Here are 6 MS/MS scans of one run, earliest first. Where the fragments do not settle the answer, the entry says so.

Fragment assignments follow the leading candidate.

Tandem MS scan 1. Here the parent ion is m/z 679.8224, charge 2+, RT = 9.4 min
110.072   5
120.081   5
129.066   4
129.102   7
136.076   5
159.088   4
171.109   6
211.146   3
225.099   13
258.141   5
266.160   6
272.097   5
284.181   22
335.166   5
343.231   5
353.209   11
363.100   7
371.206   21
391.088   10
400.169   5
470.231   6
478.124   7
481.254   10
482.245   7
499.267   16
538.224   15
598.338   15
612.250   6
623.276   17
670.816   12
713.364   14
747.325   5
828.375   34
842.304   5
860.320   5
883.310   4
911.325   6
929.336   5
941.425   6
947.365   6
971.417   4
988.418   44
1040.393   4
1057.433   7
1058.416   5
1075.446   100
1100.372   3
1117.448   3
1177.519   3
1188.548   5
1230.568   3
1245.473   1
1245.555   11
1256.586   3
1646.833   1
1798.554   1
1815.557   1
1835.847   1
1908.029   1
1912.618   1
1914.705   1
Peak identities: y3 +SHK (371.21), y4 +Q (499.27), y5 +V (598.34), y6 +D (713.36), y7 +D (828.38), y8 +C[+57.0215] (988.42), y9 +S (1075.45), y9^2+ (538.22), y10 +I (1188.55), y11 +G (1245.56), y11^2+ (623.28), y1-18 (129.10), y2-18 (266.16), y4-18 (481.25), y4-17 (482.25), y9-18 (1057.43), y9-17 (1058.42), b9-17 (971.42), p-18^2+ (670.82), internal SH (225.10), internal SC[+57.0215]D (363.10), internal SC[+57.0215]DD (478.12), immonium H (110.07)
Peptide: LGISC[+57.0215]DDVQSHK
Reliability: likely
Lower-ranked matches: LGLSC[+57.0215]DDVQSHK - long shot
Precursor neutral mass: 1357.630 Da

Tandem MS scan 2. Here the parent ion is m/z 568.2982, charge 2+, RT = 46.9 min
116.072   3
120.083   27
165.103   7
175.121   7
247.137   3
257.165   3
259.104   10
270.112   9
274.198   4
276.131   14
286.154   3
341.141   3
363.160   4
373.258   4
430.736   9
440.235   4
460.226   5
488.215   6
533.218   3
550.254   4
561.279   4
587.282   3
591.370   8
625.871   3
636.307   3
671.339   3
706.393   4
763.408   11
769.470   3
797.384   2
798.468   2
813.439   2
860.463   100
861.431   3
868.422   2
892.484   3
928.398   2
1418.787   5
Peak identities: y1 +R (175.12), y3 +VV (373.26), y5 +AF (591.37), y6 +D (706.39), y7 +G (763.41), y8 +P (860.46), y8^2+ (430.74), b2 +FQ (276.13), y2-17 (257.17), b2-17 (259.10), internal PGDAF (488.22), internal PGDAFV (587.28), immonium F (120.08)
Peptide: FQPGDAFVVR
Reliability: near certain
Backbone bonds with an ion: 6 of 9 | Precursor neutral mass: 1134.582 Da

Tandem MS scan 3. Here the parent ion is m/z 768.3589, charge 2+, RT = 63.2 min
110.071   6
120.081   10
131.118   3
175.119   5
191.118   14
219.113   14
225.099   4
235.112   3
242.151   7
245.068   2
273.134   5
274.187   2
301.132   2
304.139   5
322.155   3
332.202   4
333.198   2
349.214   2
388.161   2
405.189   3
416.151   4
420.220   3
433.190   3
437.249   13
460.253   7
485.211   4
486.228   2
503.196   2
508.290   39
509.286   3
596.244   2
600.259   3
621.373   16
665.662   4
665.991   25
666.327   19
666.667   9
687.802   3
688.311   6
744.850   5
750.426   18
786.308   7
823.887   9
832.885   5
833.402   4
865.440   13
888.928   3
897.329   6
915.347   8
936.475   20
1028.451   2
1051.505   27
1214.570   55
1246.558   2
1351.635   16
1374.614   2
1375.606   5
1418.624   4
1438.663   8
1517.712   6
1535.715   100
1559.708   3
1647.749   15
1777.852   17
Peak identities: y1 +R (175.12), y2 +V (274.19), y3 +Y (437.25), y4 +A (508.29), y5 +I (621.37), y6 +E (750.43), y7 +D (865.44), y8 +A (936.48), y9 +D (1051.51), y10 +Y (1214.57), y11 +H (1351.64), y12 +S (1438.66), b3 +PSH (322.16), b4 +Y (485.21), b7 +DAD (786.31), b8 +E (915.35), b9 +I (1028.45), y3-17 (420.22), b3-18 (304.14), b8-18 (897.33), p (1535.72), internal SH (225.10), internal HY-28 (273.13), internal HY (301.13), internal SHY (388.16), immonium H (110.07)
Peptide: PSHYDADEIAYVR
Reliability: near certain
Backbone bonds with an ion: 12 of 12 | Precursor neutral mass: 1534.703 Da

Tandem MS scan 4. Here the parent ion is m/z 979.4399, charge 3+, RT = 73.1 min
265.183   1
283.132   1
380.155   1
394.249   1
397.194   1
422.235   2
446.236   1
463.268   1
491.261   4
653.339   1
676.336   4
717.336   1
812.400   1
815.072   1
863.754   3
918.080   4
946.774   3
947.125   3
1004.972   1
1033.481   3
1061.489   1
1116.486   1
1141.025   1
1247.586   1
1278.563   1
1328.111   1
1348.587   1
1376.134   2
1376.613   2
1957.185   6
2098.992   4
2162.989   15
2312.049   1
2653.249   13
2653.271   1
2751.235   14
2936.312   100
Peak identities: y7 (717.34), y14 (1348.59), y20^2+ (1004.97), y21^2+ +G (1033.48), y22 +P (2162.99), y28 (2751.24), y28^2+ (1376.13), y7-64 (653.34), y22-64 (2098.99), y28-98 (2653.25), b5-17 (380.16), b8-98 (676.34), b23-98^2+ (1061.49), p-98^3+ (946.77), p (2936.31)
Peptide: NAPGGPLS[+79.9663]PGGFSVNRPGTGGMMPGM[+15.9949]PGSR
Reliability: long shot
Lower-ranked matches: NAPGGPLS[+79.9663]PGGFSVNRPGTGGMMP[+15.9949]GMPGSR - long shot; NAPGGPLS[+79.9663]PGGFSVNRPGTGGMMPGMP[+15.9949]GSR - long shot
Precursor neutral mass: 2935.298 Da

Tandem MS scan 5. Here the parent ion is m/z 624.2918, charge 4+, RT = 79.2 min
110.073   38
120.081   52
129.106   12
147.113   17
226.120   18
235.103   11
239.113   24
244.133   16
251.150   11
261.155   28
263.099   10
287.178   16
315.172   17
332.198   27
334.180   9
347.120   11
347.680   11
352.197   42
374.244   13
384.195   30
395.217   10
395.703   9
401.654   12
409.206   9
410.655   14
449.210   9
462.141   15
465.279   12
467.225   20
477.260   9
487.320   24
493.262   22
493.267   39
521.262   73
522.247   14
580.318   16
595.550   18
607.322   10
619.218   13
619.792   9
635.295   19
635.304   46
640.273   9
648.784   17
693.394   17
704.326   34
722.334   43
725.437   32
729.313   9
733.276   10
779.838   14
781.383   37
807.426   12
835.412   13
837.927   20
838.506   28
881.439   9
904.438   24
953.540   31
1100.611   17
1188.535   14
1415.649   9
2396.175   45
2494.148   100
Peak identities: y1 +K (147.11), y2 +N (261.16), y3 +L (374.24), y4 +L (487.32), y6 +TH (725.44), y7 +L (838.51), y8 +D (953.54), y9 +F (1100.61), y14^2+ (781.38), y14^3+ (521.26), y15^2+ +L (837.93), y16^2+ +S (881.44), b3 +RSA (315.17), b6 +S[+79.9663]HN (733.28), b7^2+ +S (410.66), y2-17 (244.13), b4-98 (384.20), b6-98 (635.30), b7-98 (722.33), b7-18^2+ (401.65), b8-98 (835.41), b13-98^2+ (648.78), b15-98^2+ (779.84), a3 (287.18), p-18^4+ (619.79), internal TH (239.11), internal HL (251.15), internal SGSD (347.12), internal LTH (352.20), internal LTHL (465.28), internal DLTH (467.23), immonium H (110.07), immonium F (120.08)
Peptide: RSAS[+79.9663]HNSLSGSDDFDLTHLLNK
Reliability: likely
Lower-ranked matches: RS[+79.9663]ASHNSLSGSDDFDLTHLLNK - long shot
Precursor neutral mass: 2493.138 Da

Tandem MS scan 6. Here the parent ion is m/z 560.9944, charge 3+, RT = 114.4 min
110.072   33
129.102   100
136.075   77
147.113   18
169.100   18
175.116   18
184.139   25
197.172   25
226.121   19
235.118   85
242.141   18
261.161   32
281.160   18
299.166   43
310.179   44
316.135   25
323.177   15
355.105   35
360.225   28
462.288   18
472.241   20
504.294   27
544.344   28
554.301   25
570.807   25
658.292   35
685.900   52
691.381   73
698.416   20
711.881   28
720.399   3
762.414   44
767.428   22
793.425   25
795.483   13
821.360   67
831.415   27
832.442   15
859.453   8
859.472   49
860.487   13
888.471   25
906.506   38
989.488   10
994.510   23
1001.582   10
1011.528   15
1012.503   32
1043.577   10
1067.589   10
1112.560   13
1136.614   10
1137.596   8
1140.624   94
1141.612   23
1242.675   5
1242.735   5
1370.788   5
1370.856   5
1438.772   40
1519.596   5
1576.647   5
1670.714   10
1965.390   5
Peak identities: y1 +K (147.11), y2 +Y (310.18), y6 (793.43), y7 +L (906.51), y8 +H (1043.58), y9 +P (1140.62), y9^2+ (570.81), y12 +QGI (1438.77), b12 (1370.79), b12^2+ (685.90), b13^2+ +Y (767.43), y1-18 (129.10), immonium H (110.07), immonium Y (136.08)
Peptide: KIQGIPHLRPTEYK picked at isotope +1
Reliability: near certain
Backbone bonds with an ion: 7 of 13 | Precursor neutral mass: 1679.961 Da (M+1 peak)

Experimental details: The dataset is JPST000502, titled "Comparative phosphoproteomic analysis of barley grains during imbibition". Recorded for this sample: organism: Hordeum vulgare; strain: Golden Promise; material: embryo; extract: phosphopeptide enrichment (HAMMOC, titania). Protein digestion was performed with trypsin. The mass spectrometer used for acquisition was TripleTOF 5600.